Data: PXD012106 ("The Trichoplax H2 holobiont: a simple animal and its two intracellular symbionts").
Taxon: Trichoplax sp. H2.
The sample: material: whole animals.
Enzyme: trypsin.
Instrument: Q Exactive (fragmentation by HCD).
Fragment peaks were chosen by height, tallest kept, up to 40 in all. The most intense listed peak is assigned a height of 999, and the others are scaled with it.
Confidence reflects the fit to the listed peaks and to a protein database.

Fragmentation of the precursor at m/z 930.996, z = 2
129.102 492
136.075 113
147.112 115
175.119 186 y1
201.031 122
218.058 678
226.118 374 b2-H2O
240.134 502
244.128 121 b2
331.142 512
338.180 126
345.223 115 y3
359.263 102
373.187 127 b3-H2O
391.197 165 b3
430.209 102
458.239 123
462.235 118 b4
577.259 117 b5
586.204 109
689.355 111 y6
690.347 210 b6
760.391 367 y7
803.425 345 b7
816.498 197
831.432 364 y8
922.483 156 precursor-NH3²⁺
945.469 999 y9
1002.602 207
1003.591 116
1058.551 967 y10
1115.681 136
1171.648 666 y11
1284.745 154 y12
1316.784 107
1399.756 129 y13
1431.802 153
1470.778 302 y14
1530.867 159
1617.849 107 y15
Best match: DKFADLLINAATNEGLR, 99%
Intensity explained: 60%
Cleavages seen: 12 of 16
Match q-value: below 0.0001
Protein: Adenosine kinase (TRIADDRAFT_50549, B3S1W1)
Precursor neutral mass: 1859.977 Da